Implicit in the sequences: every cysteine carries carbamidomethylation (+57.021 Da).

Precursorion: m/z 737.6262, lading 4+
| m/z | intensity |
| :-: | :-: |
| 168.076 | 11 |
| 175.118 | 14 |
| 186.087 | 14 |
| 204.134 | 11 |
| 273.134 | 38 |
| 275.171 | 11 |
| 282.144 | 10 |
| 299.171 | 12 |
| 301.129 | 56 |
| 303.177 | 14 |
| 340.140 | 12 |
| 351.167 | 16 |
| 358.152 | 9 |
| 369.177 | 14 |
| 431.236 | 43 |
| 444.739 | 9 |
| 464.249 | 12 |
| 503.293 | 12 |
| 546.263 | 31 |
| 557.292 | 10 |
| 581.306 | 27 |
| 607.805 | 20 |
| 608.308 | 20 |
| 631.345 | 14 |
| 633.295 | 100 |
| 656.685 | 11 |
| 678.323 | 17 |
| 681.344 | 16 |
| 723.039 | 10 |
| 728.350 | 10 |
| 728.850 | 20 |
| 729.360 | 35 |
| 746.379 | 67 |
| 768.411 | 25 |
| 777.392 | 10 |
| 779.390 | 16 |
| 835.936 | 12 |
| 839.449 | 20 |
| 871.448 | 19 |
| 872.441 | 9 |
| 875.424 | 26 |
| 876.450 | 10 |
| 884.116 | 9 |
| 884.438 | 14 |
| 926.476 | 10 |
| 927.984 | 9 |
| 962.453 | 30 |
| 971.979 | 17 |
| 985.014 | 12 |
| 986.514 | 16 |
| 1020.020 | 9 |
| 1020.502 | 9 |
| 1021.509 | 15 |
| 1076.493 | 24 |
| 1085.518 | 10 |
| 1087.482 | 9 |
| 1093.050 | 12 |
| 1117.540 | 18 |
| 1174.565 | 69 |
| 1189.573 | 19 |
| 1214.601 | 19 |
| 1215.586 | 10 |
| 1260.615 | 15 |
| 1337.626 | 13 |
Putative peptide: unassigned
Measured neutral mass: 2946.476 Da

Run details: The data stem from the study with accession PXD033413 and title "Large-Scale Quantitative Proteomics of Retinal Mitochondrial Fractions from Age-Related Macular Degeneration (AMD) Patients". Sample organism: Homo sapiens. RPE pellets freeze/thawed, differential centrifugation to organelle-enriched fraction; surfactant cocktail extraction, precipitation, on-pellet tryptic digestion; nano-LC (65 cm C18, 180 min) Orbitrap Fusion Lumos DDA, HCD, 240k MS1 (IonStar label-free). Sample conditions: material: retinal pigment epithelium, organelle-enriched fraction; clinical group: no AMD (Minnesota Grading System stage 1). For digestion, trypsin was used. Which instrument? Orbitrap Fusion Lumos.